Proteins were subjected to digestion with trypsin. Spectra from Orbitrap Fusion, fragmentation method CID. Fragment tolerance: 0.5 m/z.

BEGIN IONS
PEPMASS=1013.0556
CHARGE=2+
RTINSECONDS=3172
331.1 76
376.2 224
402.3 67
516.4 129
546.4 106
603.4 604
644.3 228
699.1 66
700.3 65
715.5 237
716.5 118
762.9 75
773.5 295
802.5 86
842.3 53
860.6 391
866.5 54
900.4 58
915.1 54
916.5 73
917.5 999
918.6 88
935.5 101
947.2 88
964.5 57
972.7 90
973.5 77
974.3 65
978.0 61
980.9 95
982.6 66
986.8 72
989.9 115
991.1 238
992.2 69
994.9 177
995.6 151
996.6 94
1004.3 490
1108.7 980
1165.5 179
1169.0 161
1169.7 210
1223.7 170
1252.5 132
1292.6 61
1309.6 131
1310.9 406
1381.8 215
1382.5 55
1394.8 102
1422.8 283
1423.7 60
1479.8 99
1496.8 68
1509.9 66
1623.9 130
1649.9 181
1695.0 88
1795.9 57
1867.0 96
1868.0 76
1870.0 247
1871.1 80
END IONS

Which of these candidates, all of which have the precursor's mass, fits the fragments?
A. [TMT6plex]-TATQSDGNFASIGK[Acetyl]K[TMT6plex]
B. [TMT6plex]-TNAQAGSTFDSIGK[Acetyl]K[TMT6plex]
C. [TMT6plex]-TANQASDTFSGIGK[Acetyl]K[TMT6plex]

C, peptide [TMT6plex]-TANQASDTFSGIGK[Acetyl]K[TMT6plex]. b and y ions matched: 14 for A, 17 for B and 25 for C.

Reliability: 0.99
Peaks accounted for: y1 = 376.2, y2 = 546.4, y3 = 603.4, y4 = 716.5, y5 = 773.5, y6 = 860.6, y8 = 1108.7, y9 = 1223.7, y10 = 1310.9, y11 = 1381.8, y12 = 1509.9, y13 = 1623.9, y14 = 1695.0, b1 = 331.1, b2 = 402.3, b3 = 516.4, b4 = 644.3, b5 = 715.5, b6 = 802.5, b7 = 917.5, b9 = 1165.5, b10 = 1252.5, b11 = 1309.6, b12 = 1422.8, b13 = 1479.8, b14 = 1649.9, b7-NH3 = 900.4, b11-NH3 = 1292.6, a12 = 1394.8, precursor-H2O(2+) = 1004.3, b7 iso1 = 918.6, b12 iso1 = 1423.7